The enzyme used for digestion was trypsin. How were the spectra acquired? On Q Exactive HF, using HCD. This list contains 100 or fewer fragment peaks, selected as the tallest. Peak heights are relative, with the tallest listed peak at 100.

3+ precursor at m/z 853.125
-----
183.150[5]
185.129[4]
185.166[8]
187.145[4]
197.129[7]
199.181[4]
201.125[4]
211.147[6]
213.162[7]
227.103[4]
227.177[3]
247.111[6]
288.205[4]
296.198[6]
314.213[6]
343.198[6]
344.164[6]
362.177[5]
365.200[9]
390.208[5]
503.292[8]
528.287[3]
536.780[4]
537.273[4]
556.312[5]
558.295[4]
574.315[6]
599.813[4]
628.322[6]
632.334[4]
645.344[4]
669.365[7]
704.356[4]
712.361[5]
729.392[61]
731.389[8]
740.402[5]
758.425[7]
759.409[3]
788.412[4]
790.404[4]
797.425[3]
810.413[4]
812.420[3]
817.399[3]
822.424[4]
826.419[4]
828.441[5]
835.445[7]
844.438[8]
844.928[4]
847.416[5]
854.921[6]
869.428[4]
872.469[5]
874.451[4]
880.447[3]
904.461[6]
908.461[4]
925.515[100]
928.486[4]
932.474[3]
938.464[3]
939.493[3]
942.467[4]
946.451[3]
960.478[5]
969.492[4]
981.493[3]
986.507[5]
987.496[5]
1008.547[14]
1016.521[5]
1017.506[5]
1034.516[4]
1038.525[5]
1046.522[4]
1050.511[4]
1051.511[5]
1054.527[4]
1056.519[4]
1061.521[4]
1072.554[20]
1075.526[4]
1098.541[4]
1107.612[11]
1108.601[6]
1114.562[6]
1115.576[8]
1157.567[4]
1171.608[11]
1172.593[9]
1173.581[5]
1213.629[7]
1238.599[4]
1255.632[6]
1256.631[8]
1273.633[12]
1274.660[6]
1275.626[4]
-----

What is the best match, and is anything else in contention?
LVTIM[Oxidation]LANNETGIVM[Oxidation]PVPEISQR, 0.99

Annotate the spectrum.
390.208 y3
503.292 y4
632.334 y5
729.392 y6
365.200 y6 2+
925.515 y8
1072.554 y9
536.780 y9 2+
1171.608 y10
213.162 b2
314.213 b3
1115.576 b10
1273.633 b12
712.361 y6-NH3
1008.547 y9-CH4SO
1054.527 y9-H2O
1107.612 y10-CH4SO
1213.629 y22-H2O 2+
296.198 b3-H2O
556.312 b5-H2O
969.492 b9-NH3
1098.541 b10-NH3
1255.632 b12-H2O
1256.631 b12-NH3
185.166 a2
185.129 internal LA
197.129 internal PV
201.125 internal VT
227.103 internal PE
247.111 internal VM[Oxidation]
344.164 internal VM[Oxidation]P
362.177 internal TIM[Oxidation]

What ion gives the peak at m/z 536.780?
The identity of the m/z 536.780 peak is y9 2+: the last 9 residues (MPVPEISQR), charge 2+.

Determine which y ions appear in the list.
y3, y4, y5, y6, y8, y9 and y10.